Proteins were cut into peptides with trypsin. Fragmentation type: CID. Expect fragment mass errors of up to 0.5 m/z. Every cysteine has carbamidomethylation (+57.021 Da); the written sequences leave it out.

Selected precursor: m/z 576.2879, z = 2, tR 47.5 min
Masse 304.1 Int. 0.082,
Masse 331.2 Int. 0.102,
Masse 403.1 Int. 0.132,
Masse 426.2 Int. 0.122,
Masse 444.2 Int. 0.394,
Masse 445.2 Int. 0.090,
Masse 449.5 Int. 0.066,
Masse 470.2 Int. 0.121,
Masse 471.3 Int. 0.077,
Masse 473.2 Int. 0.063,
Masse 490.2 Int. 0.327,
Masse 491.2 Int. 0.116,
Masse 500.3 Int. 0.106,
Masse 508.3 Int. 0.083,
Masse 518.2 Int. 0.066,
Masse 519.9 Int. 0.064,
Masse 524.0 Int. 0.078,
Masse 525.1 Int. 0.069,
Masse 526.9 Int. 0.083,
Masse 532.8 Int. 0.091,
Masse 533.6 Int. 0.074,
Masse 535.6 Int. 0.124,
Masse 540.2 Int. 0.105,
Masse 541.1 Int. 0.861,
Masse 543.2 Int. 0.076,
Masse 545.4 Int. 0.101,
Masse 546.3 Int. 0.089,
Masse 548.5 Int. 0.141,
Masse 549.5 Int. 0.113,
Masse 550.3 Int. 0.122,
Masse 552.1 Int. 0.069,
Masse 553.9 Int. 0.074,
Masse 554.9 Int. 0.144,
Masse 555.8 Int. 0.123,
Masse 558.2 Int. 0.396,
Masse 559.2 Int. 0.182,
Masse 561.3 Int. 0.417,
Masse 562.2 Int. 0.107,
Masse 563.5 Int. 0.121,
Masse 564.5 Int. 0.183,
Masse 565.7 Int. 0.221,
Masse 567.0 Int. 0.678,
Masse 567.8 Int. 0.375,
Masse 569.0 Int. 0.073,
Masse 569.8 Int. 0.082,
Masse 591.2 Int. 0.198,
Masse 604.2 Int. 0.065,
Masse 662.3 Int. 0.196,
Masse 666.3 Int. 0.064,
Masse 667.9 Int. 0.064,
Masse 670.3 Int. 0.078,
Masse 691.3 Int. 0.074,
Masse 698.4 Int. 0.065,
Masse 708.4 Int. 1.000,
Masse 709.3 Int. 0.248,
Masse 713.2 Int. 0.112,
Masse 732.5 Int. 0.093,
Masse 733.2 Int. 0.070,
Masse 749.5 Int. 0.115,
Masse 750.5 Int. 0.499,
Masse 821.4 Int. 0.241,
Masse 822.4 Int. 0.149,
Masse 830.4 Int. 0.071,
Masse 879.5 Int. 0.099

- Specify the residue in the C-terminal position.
  It is arginine (R).

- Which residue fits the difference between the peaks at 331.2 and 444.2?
  The difference is 113.0, which corresponds to leucine or isoleucine (L/I), residue mass 113.1.

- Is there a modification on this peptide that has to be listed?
  No, there is none to report.

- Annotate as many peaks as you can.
  y2+ = 304.1; y3+ = 403.1; y4+ = 490.2; y5+ = 561.3; y6+ = 708.4; y7+ = 821.4; y10++ = 532.8; b4+ = 331.2; b5+ = 444.2; b6+ = 591.2; b7+ = 662.3; y4-NH3+ = 473.2; y6-NH3+ = 691.3; b5-H2O+ = 426.2; b9-H2O+ = 830.4; p-H2O++ = 567.0; b5+ iso1 = 445.2; y4+ iso1 = 491.2; y5+ iso1 = 562.2; y6+ iso1 = 709.3; y7+ iso1 = 822.4

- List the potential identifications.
  SGDALFASVER, 0.99

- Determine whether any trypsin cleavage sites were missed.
  Count: 0.

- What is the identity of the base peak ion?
  The ion y6+ accounts for m/z 708.4: the last 6 residues (FASVER), charge 1+.